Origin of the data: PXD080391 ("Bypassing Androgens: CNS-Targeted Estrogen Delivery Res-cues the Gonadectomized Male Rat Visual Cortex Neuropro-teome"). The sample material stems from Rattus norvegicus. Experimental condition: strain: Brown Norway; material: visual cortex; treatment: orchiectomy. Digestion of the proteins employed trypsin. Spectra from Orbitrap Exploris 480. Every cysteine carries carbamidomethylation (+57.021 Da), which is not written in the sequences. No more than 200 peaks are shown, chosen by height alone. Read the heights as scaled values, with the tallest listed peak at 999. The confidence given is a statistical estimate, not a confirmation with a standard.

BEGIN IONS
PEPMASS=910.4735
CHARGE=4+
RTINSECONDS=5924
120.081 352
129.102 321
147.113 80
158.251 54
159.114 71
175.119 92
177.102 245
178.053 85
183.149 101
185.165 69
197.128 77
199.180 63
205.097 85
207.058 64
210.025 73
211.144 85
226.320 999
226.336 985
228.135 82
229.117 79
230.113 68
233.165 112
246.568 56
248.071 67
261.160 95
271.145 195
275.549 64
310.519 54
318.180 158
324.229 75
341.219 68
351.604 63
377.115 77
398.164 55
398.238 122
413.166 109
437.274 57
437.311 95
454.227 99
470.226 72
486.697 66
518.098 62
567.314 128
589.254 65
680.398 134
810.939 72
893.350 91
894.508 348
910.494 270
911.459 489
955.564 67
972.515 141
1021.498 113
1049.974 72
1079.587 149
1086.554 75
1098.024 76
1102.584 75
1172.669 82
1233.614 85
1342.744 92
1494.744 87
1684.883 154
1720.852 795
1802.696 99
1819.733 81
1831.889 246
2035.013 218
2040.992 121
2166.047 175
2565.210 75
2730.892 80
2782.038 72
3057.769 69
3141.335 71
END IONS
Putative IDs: {"LFGLGASLLTQASTLMSVQPEADTQGQPSPSKGPPK": "fairly high"}
Elemental formula: C159H260N42O53S
Monoisotopic mass: 3637.8662 Da
Precursor error: -0.3 ppm
Backbone bonds with an ion: 12 of 35
Species: Rattus norvegicus
Order taken from the database: L1-F2, L4-A12, S13-L15, S17-Q19, P20-E21, A22-Q25, G26-Q27, P28-K32
Peak identities:
m/z 120.081: imm F
m/z 129.102: y1-H2O
m/z 147.113: y1
m/z 228.135: internal-GLG
m/z 233.165: a2
m/z 261.160: b2
m/z 318.180: b3
m/z 341.219: y3
m/z 398.238: y4
m/z 413.166: internal-PEAD
m/z 454.227: internal-VQPE
m/z 894.508: y9
m/z 955.564: b10-H2O
m/z 1079.587: y11
m/z 1172.669: b12
m/z 1342.744: b14-H2O
m/z 1494.744: y15
m/z 1720.852: y17
m/z 1831.889: y18-NH3
m/z 2035.013: y20
m/z 2166.047: y21